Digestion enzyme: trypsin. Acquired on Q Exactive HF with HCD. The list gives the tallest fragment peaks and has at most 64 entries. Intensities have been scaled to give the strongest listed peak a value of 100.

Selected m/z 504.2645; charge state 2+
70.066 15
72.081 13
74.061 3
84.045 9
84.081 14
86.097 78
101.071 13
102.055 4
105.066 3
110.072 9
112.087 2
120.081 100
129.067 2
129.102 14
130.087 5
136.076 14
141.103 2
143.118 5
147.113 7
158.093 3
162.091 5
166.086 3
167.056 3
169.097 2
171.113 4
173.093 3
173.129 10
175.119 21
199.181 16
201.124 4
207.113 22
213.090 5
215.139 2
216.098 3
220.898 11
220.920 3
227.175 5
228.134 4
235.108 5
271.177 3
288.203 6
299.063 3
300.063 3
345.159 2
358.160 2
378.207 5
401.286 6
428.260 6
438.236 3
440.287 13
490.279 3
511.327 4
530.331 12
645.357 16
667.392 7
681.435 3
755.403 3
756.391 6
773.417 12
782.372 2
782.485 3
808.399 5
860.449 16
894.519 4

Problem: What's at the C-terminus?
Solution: The residue is arginine (R).

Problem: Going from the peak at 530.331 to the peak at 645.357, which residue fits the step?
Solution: Gap: 115.026 | Match: aspartate (D) | Residue mass: 115.027

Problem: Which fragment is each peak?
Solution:
84.045 → imm(E-H2O)
86.097 → imm(L/I)
101.071 → imm(Q)
102.055 → imm(E)
112.087 → imm(R-NH3)
120.081 → imm(F)
158.093 → y_1-NH3+
175.119 → y_1+
199.181 → int(LI-CO)
207.113 → a_2+
216.098 → int(SQ)
227.175 → int(LI)
235.108 → b_2+
271.177 → y_2-NH3+
288.203 → y_2+
345.159 → b_3-H2O+
358.160 → int(DEL)
378.207 → y_6-H2O++
401.286 → y_3+
530.331 → y_4+
645.357 → y_5+
755.403 → y_6-H2O+
756.391 → y_6-NH3+
773.417 → y_6+
860.449 → y_7+

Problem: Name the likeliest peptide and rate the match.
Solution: FSQDELIR
ID confidence: high, 90%

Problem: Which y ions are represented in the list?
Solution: y1, y2, y3, y4, y5, y6 and y7.

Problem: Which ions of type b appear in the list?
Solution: b2.